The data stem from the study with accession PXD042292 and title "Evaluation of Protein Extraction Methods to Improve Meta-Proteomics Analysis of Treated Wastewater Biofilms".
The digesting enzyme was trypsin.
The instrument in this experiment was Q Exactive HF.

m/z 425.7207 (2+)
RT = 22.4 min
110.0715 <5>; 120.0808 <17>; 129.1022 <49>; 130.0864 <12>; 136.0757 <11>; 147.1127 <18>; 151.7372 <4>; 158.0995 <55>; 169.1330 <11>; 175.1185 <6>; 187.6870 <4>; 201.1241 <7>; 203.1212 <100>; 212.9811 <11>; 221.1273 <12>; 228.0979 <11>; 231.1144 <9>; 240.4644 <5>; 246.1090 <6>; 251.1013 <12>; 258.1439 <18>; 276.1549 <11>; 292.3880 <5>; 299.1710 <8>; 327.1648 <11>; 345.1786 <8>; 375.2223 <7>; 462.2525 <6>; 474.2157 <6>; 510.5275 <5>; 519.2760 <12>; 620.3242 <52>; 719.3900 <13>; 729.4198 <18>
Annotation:
129.10 y1-H2O
130.09 y1-NH3
147.11 y1
201.12 int(VT)
203.12 a2
228.10 int(TGS-H2O)
231.11 b2
246.11 int(TGS)
258.14 y2-H2O
276.15 y2
345.18 int(VTGS)
375.22 y3
462.25 y4
519.28 y5
620.32 y6
719.39 y7
Sequences that fit:
1) MVTGSVEK (confidence 99%)
Mods: none
Theoretical neutral mass: 849.4266 Da
Precursor error: +0.3 ppm
Explained intensity: 62%
Precursor neutral mass: 849.427 Da